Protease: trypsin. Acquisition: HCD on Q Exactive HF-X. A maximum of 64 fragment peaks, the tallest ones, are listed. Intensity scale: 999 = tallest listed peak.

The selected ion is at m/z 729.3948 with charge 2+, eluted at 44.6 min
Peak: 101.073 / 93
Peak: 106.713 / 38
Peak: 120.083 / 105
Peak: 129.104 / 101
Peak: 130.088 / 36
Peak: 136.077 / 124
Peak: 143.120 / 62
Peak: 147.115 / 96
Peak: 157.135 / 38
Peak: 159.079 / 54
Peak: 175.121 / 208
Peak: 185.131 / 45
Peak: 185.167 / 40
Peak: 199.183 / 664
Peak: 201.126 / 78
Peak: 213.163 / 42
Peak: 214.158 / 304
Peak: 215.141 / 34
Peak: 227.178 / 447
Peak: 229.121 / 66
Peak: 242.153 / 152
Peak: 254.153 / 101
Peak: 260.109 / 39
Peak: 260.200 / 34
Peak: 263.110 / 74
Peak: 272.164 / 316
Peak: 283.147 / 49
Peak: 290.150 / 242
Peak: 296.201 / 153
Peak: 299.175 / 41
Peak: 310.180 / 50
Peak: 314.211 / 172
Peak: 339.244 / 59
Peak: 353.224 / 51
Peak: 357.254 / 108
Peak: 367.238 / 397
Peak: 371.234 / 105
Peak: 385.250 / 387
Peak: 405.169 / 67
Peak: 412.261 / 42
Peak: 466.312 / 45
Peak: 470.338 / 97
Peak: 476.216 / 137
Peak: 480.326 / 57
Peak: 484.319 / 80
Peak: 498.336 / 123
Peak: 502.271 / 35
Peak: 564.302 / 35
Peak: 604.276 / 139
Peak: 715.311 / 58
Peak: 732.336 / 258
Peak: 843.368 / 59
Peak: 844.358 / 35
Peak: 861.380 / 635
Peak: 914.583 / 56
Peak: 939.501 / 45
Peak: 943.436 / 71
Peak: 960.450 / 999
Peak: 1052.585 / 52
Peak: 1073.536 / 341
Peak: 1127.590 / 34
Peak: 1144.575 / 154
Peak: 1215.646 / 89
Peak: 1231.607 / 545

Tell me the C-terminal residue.
Arginine (R)

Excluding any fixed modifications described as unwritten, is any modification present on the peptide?
No, none to report.

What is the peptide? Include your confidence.
LLSAIVEQQADDR 0.99

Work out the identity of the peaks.
y1: 175.12
y2: 290.15
y4: 476.22
y5: 604.28
y6: 732.34
y7: 861.38
y8: 960.45
y9: 1073.54
y10: 1144.58
y11: 1231.61
b2: 227.18
b3: 314.21
b4: 385.25
b5: 498.34
y6-NH3: 715.31
y7-H2O: 843.37
y7-NH3: 844.36
b3-H2O: 296.20
b4-H2O: 367.24
b5-H2O: 480.33
a2: 199.18
a4: 357.25
a5: 470.34
internal AI-CO: 157.14
internal SA: 159.08
internal AI: 185.13
internal IV-CO: 185.17
internal LS: 201.13
internal IV: 213.16
internal VE: 229.12
internal LSA-H2O: 254.15
internal LSA: 272.16
internal SAIV: 371.23
imm. Q: 101.07